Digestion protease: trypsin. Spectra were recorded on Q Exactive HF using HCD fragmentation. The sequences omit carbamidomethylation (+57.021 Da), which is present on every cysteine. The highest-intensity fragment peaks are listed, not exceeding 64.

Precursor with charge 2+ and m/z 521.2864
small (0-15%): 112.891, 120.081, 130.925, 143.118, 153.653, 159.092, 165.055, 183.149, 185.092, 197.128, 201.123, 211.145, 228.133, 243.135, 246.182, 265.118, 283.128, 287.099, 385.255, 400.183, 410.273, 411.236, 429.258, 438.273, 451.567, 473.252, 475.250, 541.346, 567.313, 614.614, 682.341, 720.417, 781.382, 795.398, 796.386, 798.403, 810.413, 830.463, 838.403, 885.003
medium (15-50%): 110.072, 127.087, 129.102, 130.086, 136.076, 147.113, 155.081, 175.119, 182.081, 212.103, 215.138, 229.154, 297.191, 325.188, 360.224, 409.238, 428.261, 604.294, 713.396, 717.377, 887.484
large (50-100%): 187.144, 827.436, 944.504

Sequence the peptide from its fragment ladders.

The precursor m/z of 521.2864 at charge 2+ translates to a neutral mass of 1040.558 Da.

y ions in order from the C-terminus, measured from water plus a proton (19.018):
y1 147.113: +128.095 = K
y2 246.182: +99.069 = V
y3 360.224: +114.042 = N
y4 475.250: +115.026 = D
y5 604.294: +129.044 = E
y6 717.377: +113.083 = L/I
y7 830.463: +113.086 = L/I
y8 887.484: +57.021 = G
y9 944.504: +57.020 = G
MH+ minus the last y ion: 97.06 = P

The b ladder begins at 1.007 (a proton) and is read from the N-terminus:
b2 155.081: +154.074 = a gap that fits G + P (order open)
b3 212.103: +57.022 = G
b4 325.188: +113.085 = L/I
b5 438.273: +113.085 = L/I
b6 567.313: +129.040 = E
b7 682.341: +115.028 = D
b8 796.386: +114.045 = N
MH+ - H2O - last b ion: 227.17 = a gap that fits K + V (order open)

Peptide match PGGLLEDNVK; calc. mass 1040.550 Da. The mass differences alone cannot distinguish L from I.

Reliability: fairly confident, 90%
Annotation: 127.087 [a2] | 129.102 [y1-H2O] | 130.086 [y1-NH3] | 147.113 [y1] | 155.081 [b2] | 212.103 [b3] | 215.138 [internal-LE-CO] | 228.133 [internal-GGL] | 229.154 [y2-NH3] | 243.135 [internal-LE] | 246.182 [y2] | 297.191 [a4] | 325.188 [b4] | 360.224 [y3] | 410.273 [a5] | 438.273 [b5] | 475.250 [y4] | 567.313 [b6] | 604.294 [y5] | 682.341 [b7] | 717.377 [y6] | 796.386 [b8] | 830.463 [y7] | 887.484 [y8] | 944.504 [y9]